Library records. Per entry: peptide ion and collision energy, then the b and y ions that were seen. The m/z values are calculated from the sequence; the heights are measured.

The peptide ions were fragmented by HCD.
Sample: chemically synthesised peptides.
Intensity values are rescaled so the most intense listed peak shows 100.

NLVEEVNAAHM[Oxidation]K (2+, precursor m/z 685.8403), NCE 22
1044.48 <100.00> = y9; 572.28 <78.96> = y10(2+);
228.13 <63.13> = b2; 327.20 <63.13> = b3;
1143.55 <52.64> = y10; 687.32 <31.57> = y6;
915.44 <26.32> = y8; 294.15 <21.06> = y2;
431.21 <21.06> = y3; 786.39 <21.06> = y7;
456.25 <15.78> = b4; 502.24 <15.78> = y4;
573.28 <15.78> = y5; 585.29 <15.78> = b5;
684.36 <15.78> = b6; 1077.53 <15.78> = b10;
522.74 <10.53> = y9(2+); 628.82 <10.53> = y11(2+);
940.47 <10.53> = b9; 147.11 <5.26> = y1;
869.44 <5.26> = b8

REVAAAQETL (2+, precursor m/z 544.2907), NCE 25
855.43 <100.00> = b8; 233.15 <81.01> = y2;
478.74 <77.98> = b9(2+); 428.22 <75.00> = b8(2+);
726.39 <68.02> = b7; 598.33 <49.00> = b6;
527.29 <41.99> = b5; 363.70 <24.00> = b7(2+);
132.10 <18.01> = y1; 956.48 <18.01> = b9;
299.67 <14.00> = b6(2+); 362.19 <14.00> = y3;
490.25 <8.00> = y4; 385.22 <7.00> = b3;
561.29 <7.00> = y5; 286.15 <2.00> = b2;
632.33 <2.00> = y6; 703.36 <2.00> = y7

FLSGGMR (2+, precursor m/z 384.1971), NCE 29
507.23 <100.00> = y5; 620.32 <17.00> = y6;
175.12 <12.00> = y1; 420.20 <8.00> = y4;
261.16 <6.00> = b2; 363.18 <2.00> = y3

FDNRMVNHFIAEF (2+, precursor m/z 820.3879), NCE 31
581.27 <100.00> = b9(2+); 507.73 <87.99> = b8(2+);
637.81 <43.99> = b10(2+); 673.33 <38.99> = b11(2+);
877.40 <25.00> = b7; 737.85 <24.00> = b12(2+);
1014.46 <23.00> = b8; 763.36 <9.00> = b6;
1161.53 <8.00> = b9; 689.34 <6.00> = y11(2+);
295.13 <4.00> = y2; 166.09 <3.00> = y1;
366.17 <2.00> = y3; 479.25 <2.00> = y4;
664.29 <2.00> = b5; 746.85 <2.00> = y12(2+);
1274.61 <2.00> = b10; 533.25 <1.00> = b4;
626.32 <1.00> = y5

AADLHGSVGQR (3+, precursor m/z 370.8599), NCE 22
484.75 <100.00> = y9(2+); 520.27 <95.02> = y10(2+);
370.69 <50.00> = y7(2+); 603.32 <30.00> = y6;
427.24 <23.00> = y8(2+); 371.19 <22.00> = b4;
143.08 <17.00> = b2; 360.20 <10.00> = y3;
740.38 <5.00> = y7; 546.30 <4.00> = y5;
459.27 <3.00> = y4; 175.12 <2.00> = y1;
258.11 <2.00> = b3; 652.30 <2.00> = b7

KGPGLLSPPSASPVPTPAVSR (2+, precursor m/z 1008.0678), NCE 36
1362.74 <100.00> = y14; 1449.77 <43.99> = y15;
727.41 <37.99> = y7; 681.87 <33.01> = y14(2+);
1265.68 <30.00> = y13; 653.40 <26.00> = b7;
923.53 <24.00> = y9; 529.31 <18.01> = y5;
1010.56 <18.01> = y10; 1562.85 <18.01> = y16;
453.28 <15.00> = b5; 175.12 <12.00> = y1;
566.37 <12.00> = b6; 1168.63 <10.00> = y12;
1081.60 <7.00> = y11; 262.15 <5.00> = y2;
1288.73 <4.00> = b14; 361.22 <3.00> = y3;
630.36 <3.00> = y6; 1005.57 <3.00> = b11;
1092.60 <3.00> = b12; 186.12 <2.00> = b2;
340.20 <2.00> = b4; 750.45 <2.00> = b8;
826.48 <2.00> = y8; 915.51 <2.00> = y19(2+);
633.35 <1.00> = y13(2+); 1887.03 <1.00> = y20